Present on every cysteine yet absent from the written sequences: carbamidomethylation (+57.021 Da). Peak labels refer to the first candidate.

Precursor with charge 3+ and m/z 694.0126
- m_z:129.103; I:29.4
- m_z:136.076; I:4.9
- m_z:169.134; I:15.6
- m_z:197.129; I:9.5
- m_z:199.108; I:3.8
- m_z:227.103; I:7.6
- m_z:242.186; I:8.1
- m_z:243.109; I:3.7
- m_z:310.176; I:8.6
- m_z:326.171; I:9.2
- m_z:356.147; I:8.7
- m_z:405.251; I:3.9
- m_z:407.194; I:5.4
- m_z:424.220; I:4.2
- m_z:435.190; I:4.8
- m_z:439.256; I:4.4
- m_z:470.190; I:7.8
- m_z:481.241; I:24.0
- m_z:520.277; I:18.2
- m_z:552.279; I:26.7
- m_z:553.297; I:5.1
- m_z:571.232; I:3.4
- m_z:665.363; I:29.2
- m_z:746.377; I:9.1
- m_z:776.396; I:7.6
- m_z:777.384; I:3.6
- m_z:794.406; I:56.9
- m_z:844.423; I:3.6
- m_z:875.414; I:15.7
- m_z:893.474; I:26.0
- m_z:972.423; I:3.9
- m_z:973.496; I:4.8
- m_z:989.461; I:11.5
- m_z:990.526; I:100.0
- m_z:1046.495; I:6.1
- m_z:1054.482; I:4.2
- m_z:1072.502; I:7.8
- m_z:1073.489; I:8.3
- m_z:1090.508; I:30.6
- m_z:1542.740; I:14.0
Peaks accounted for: 129.103 -> y_1-H2O; 136.076 -> imm Y; 169.134 -> int. PV-CO; 197.129 -> int. PV; 199.108 -> int. TP; 227.103 -> int. PE; 242.186 -> b_2; 243.109 -> int. AGN; 310.176 -> y_2; 326.171 -> int. PVE; 356.147 -> int. PEE; 405.251 -> b_3; 407.194 -> y_3-NH3; 424.220 -> y_3; 439.256 -> int. PVEL; 470.190 -> int. PEEN; 481.241 -> y_4; 520.277 -> b_4; 552.279 -> y_5; 665.363 -> y_6; 746.377 -> b_6; 776.396 -> y_7-H2O; 777.384 -> y_7-NH3; 794.406 -> y_7; 875.414 -> b_7; 893.474 -> y_8; 973.496 -> y_9-NH3; 989.461 -> b_8; 990.526 -> y_9; 1072.502 -> b_9-H2O; 1073.489 -> b_9-NH3; 1090.508 -> b_9; 1542.740 -> y_14-H2O
Call: LKYDPEENTPVELAGNYK
Confidence: very strong, 99%
Modifications: none
Calculated mass: 2079.0161 Da
Error: -0.0 ppm
Matched intensity: 94%
Cleavages seen: 14 of 17
Species: Trichoplusia ni

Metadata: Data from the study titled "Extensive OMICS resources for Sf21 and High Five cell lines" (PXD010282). Organisms in this study: Spodoptera frugiperda and Trichoplusia ni. Sample conditions: strain: High Five; material: cells; extract: tryptic peptides, high pH reversed-phase prefractionated; method: MaxQuant Andromeda peak list, HCD FTMS. Enzyme used for proteolysis: trypsin. The peak lists were processed by MaxQuant, which moves fragments of known charge to their 1+ m/z.